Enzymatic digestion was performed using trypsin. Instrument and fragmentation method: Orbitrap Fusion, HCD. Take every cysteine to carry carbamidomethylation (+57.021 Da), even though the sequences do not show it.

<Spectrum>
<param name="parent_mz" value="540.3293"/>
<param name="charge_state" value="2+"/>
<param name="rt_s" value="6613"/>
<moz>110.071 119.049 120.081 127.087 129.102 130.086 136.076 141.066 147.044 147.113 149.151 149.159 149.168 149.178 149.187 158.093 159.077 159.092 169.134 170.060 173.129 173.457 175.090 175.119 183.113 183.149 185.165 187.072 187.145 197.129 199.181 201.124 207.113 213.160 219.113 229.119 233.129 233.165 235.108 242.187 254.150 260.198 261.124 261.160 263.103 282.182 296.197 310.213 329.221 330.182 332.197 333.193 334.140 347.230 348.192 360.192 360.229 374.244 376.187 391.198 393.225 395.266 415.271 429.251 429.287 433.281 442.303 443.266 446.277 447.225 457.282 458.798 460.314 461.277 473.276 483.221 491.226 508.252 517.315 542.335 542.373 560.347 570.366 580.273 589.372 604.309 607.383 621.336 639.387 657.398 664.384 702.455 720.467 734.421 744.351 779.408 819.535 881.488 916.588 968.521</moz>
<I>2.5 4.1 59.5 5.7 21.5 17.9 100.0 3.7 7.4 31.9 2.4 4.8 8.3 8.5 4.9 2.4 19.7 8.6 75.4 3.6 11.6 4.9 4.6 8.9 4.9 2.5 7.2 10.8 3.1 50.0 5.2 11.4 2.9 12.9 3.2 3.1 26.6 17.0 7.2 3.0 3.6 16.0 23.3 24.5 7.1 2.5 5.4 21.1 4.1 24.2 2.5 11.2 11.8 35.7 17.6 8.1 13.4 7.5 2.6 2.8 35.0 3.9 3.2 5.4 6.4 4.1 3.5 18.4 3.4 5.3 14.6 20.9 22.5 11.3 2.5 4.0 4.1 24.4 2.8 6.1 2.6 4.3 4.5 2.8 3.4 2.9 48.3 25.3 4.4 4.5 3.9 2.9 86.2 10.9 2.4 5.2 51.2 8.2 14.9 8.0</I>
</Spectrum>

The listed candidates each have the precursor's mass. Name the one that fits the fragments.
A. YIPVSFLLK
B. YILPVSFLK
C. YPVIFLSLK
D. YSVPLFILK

YPVIFLSLK (C). The b and y ion matches total 6 for A, 4 for B, 12 for C and 5 for D.

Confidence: 98%
Matched peaks:
- 120.08: immonium F
- 129.10: y1-18
- 130.09: y1-17
- 136.08: immonium Y
- 147.11: y1
- 169.13: int PV-28
- 173.13: int LS-28
- 183.11: int LS-18
- 185.17: int VI-28
- 197.13: int PV
- 201.12: int LS
- 213.16: int VI
- 233.13: a2
- 233.17: int IF-28
- 242.19: y2-18
- 260.20: y2
- 261.12: b2
- 261.16: int IF
- 310.21: int PVI
- 329.22: y3-18
- 330.18: int FLS-18
- 332.20: a3
- 347.23: y3
- 348.19: int FLS
- 360.19: b3
- 360.23: int VIF
- 374.24: int IFL
- 442.30: y4-18
- 457.28: int PVIF
- 458.80: y8^2+
- 460.31: y4
- 461.28: int IFLS
- 473.28: b4
- 570.37: int PVIFL
- 589.37: y5-18
- 607.38: y5
- 657.40: int PVIFLS
- 702.46: y6-18
- 720.47: y6
- 819.54: y7
- 916.59: y8
Looks chimeric with: DALDFALWK/2 at m/z 539.78, with b2 187.07, y2 333.19, y3 446.28, y4 517.32, y5 664.38, y6 779.41